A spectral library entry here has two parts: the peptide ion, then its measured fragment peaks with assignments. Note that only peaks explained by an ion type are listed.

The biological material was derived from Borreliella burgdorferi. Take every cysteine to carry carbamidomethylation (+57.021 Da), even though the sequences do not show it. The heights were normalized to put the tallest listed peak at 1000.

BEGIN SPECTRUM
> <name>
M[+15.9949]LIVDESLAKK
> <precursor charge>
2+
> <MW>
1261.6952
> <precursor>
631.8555
Product m/z,relative abundance,label
129.102,267,y1-18
130.086,50,y1-17
147.113,95,y1
197.129,80,b2-64
200.140,79,int. AK
233.132,1000,a2
261.127,490,b2
275.208,146,y2
310.213,175,b3-64
332.110,40,int. DES
346.217,51,a3
346.246,133,y3
374.212,606,b3
459.331,57,y4
501.797,40,y9^2
546.363,107,y5
599.858,122,precursor-64^2
675.406,174,y6
790.432,399,y7
871.489,43,y8-18
889.501,959,y8
1002.585,647,y9
1115.668,78,y10
END SPECTRUM
Estimated probability: 99%